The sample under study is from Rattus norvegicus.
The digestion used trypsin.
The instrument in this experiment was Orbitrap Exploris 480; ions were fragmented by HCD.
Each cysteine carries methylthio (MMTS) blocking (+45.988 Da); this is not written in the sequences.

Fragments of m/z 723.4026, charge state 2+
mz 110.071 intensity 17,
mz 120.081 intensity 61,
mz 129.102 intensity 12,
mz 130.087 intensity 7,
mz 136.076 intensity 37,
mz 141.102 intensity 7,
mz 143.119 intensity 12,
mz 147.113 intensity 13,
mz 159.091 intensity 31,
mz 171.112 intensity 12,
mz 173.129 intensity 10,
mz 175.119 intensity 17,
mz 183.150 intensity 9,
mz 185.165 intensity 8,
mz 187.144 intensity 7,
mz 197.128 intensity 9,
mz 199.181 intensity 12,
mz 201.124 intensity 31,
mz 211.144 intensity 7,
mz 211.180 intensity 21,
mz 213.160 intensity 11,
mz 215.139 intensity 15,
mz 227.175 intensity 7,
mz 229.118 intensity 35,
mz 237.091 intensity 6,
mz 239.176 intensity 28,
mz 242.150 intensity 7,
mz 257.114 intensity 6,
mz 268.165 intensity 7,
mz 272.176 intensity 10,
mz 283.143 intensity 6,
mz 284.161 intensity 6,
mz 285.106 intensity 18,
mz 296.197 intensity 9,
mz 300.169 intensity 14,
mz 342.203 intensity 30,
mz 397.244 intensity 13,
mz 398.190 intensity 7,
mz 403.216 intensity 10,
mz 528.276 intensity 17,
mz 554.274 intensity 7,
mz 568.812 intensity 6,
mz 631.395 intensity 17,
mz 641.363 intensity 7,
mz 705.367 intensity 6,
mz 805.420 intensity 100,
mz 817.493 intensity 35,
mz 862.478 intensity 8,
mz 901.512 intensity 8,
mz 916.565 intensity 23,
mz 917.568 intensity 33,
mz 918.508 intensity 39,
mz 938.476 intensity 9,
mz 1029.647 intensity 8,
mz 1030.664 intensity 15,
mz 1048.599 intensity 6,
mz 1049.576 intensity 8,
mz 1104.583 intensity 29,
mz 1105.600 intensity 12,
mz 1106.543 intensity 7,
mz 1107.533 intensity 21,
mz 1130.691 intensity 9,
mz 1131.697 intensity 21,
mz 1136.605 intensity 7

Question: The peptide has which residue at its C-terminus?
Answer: Arginine, symbol R.

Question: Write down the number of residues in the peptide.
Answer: Residue count: 11.

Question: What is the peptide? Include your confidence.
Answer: {"DLLWLPIEQYR": "90%"}

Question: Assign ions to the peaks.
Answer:
136.076  imm. Y
159.091  imm. W
175.119  y1
201.124  a2
229.118  b2
342.203  b3
403.216  y6^2
528.276  b4
641.363  b5
805.420  y6
918.508  y7
1104.583  y8
Probably co-isolated: ISITLVSVPFLVR (2+), giving y5 631.395, y7 817.493, y8 916.565, y9 1029.647, y10 1130.691